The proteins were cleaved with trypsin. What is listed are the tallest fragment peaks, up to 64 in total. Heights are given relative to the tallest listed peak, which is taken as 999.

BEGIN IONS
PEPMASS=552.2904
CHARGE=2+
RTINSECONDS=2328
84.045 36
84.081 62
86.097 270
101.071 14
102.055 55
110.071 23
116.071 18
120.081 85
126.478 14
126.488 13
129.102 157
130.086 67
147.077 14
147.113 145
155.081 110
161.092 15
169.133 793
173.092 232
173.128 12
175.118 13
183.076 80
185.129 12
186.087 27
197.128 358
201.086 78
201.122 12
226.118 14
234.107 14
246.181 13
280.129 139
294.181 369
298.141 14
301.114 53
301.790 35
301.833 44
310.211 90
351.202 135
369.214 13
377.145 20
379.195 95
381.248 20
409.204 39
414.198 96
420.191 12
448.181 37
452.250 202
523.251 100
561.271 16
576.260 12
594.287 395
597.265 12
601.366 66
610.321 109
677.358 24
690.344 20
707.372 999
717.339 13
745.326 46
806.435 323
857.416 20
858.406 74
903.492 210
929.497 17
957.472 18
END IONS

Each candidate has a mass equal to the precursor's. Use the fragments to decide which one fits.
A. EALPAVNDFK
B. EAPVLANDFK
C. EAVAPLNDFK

Result: B, EAPVLANDFK.

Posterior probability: 99%
Interpreted peaks:
84.045: imm(E-18)
84.081: imm(K-17)
86.097: imm(L/I)
102.055: a1
120.081: imm(F)
129.102: y1-18
130.086: y1-17
147.113: y1
169.133: internal PV-28
173.092: a2
183.076: b2-18
185.129: internal LA
186.087: internal AN
197.128: internal PV
201.086: b2
280.129: b3-18
294.181: y2
298.141: b3
301.114: internal AND
310.211: internal PVL
377.145: internal NDF
379.195: b4-18
381.248: internal APVL
409.204: y3
414.198: internal LAND
448.181: internal ANDF
452.250: y8(2+)
523.251: y4
594.287: y5
610.321: internal PVLAND
677.358: b7-18
690.344: y6-17
707.372: y6
806.435: y7
903.492: y8
957.472: b9